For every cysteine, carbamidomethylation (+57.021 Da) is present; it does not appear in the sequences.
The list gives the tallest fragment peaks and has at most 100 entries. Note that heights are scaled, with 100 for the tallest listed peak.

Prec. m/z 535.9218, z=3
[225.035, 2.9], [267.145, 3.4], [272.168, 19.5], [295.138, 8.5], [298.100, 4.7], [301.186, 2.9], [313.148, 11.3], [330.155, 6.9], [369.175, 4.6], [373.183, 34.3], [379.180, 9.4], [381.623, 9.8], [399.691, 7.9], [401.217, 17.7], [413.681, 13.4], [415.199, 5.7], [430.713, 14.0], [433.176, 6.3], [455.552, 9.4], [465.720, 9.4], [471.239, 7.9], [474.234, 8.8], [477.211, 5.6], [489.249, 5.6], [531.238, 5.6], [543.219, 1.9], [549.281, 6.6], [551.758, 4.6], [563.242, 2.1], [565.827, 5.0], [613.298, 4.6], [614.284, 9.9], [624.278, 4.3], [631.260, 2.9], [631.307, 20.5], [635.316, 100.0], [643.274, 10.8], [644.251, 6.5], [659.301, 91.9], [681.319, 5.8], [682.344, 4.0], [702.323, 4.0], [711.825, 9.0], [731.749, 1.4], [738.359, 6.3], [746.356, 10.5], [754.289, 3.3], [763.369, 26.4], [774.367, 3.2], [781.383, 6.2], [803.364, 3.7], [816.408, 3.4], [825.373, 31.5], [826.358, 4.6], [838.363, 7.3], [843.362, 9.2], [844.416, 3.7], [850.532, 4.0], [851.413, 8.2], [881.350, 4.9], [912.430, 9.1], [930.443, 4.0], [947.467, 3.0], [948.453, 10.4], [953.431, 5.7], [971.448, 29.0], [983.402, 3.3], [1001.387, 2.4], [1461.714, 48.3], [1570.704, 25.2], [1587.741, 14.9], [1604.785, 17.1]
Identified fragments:
- 635.316: y(5)
- 659.301: b(6)
- 373.183: y(6)-H2O 2+
- 825.373: b(8)-H2O
- 971.448: b(9)
- 763.369: y(6)
- 631.307: a(6)
- 272.168: y(2)
- 401.217: y(3)
- 413.681: b(8)-NH3 2+
- 746.356: y(6)-NH3
- 465.720: y(8)-NH3 2+
- 474.234: y(8) 2+
- 330.155: b(6) 2+
- 953.431: b(9)-H2O
- 477.211: b(9)-H2O 2+
- 826.358: b(8)-NH3
- 930.443: y(8)-NH3
- 947.467: y(8)
- 301.186: b(3)
Match: KATDNEPSQFSEPR
Confidence: 90%
Elemental formula: C67H104N20O26
Monoisotopic mass: 1604.7431 Da
Mass error: +0.3 ppm
Bonds covered: 6 of 13
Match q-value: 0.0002
Source protein: EMILIN-2 (EMILIN2, Q9BXX0)
Order taken from the database: K1-T3, D4-E6, P7-S8, F10-S11, P13-R14

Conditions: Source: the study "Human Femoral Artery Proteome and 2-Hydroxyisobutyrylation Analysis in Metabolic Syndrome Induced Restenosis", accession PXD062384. The origin of the sample is Homo sapiens. Proteolysis was carried out with trypsin. The instrument used was timsTOF Pro. Processing: isotope clusters collapsed and converted to charge 1; other peaks left as measured.